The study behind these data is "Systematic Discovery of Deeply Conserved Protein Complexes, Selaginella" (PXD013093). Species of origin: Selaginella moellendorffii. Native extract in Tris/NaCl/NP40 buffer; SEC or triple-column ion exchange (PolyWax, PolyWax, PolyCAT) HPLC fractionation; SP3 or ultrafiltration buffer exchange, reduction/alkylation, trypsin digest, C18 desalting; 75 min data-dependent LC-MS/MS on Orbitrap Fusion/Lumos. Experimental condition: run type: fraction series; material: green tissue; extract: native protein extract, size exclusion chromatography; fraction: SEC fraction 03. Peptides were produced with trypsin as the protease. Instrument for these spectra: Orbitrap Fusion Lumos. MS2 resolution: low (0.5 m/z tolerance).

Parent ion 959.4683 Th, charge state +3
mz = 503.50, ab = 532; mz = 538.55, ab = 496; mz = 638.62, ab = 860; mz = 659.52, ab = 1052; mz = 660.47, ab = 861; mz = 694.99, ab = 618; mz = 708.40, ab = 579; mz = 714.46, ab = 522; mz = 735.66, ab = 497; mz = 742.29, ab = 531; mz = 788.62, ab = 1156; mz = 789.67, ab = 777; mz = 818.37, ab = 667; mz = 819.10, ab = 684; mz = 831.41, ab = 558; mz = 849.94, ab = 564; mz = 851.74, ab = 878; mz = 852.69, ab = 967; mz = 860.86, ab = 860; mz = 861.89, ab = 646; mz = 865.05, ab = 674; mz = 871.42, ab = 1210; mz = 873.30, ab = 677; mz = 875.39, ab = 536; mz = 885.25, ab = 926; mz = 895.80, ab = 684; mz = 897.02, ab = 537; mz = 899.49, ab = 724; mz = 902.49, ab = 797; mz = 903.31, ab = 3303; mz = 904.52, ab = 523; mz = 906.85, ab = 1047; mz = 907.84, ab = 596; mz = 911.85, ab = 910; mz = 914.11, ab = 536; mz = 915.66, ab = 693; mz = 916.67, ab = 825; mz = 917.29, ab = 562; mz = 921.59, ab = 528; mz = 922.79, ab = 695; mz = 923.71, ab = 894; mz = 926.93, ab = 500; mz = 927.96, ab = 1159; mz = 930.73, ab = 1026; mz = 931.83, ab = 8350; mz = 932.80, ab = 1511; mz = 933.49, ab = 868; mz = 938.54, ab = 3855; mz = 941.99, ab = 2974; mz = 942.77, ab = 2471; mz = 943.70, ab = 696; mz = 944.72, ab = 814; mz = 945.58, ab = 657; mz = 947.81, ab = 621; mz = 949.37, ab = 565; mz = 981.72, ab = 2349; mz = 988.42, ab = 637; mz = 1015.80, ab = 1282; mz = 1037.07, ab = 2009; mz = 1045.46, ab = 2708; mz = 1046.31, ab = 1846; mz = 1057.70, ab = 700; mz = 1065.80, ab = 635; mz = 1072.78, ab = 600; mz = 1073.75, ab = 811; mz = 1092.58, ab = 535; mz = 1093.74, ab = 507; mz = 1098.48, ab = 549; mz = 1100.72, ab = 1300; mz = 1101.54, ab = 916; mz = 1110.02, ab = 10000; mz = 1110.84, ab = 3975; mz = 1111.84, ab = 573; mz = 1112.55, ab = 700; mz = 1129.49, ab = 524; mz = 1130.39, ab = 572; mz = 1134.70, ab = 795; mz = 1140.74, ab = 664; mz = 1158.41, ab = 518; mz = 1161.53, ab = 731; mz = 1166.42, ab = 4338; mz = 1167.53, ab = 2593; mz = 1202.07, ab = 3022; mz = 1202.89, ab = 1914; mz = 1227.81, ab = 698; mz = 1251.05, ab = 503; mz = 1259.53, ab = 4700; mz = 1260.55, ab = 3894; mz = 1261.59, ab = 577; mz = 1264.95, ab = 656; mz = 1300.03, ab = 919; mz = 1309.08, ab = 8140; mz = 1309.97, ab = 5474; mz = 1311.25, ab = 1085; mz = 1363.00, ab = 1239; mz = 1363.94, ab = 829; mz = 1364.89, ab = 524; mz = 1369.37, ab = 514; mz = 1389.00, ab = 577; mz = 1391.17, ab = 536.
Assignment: LM[Oxidation]VDAIEQVGGIFVITADHGNAEDM[Oxidation]AK [secure, 99%]
Calculated mass: 2875.3732 Da; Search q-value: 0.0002; Order not shown by the fragments: L1-M2, Q8-V9, I12-V14, I15-D18, H19-A22, E23-K27
Annotation: 659.52 = b6; 694.99 = y13^2; 903.31 = y17^2; 931.83 = y18^2; 988.42 = y9; 1045.46 = y20^2; 1100.72 = y21-H2O^2; 1110.02 = y21^2; 1112.55 = b11-NH3; 1129.49 = b11; 1134.70 = b22^2; 1166.42 = y22^2; 1202.07 = y23^2; 1259.53 = y24^2; 1309.08 = y25^2